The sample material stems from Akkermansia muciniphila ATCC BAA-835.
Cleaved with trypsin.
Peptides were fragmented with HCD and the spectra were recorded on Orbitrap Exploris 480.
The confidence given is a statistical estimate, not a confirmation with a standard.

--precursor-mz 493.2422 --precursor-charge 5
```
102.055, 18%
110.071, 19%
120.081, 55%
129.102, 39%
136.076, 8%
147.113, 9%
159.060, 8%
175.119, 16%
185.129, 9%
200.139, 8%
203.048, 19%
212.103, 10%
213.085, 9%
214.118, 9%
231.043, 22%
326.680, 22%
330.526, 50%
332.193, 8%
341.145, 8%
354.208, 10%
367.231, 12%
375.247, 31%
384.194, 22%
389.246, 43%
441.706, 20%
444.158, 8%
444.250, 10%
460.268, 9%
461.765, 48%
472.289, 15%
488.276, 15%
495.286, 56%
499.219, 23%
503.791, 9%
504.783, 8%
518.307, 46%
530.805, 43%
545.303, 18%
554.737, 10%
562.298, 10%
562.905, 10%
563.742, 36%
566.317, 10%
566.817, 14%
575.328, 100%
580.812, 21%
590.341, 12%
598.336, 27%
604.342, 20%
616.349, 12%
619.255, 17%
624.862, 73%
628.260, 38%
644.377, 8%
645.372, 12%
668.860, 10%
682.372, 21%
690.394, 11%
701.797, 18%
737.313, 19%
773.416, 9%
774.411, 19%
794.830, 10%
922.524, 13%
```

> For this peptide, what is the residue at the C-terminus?
Arginine (R)

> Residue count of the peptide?
20 amino acid residues.

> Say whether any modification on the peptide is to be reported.
None to report.

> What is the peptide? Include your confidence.
RLRLTHPDAFEEDDDSYARR
Confidence: secure, 99%

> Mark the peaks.
175.119 [y1] | 326.680 [y5++] | 384.194 [y6++] | 441.706 [y7++] | 499.219 [y8++] | 563.742 [y9++] | 628.260 [y10++] | 701.797 [y11++] | 737.313 [y12++] | 794.830 [y13++] | 389.246 [b6++] | 495.286 [b8++] | 330.526 [b8+++] | 530.805 [b9++] | 354.208 [b9+++] | 604.342 [b10++] | 668.860 [b11++] | 554.737 [y9-H2O++] | 619.255 [y10-H2O++] | 213.085 [PD internal] | 102.055 [imm E] | 110.071 [imm H] | 120.081 [imm F] | 136.076 [imm Y]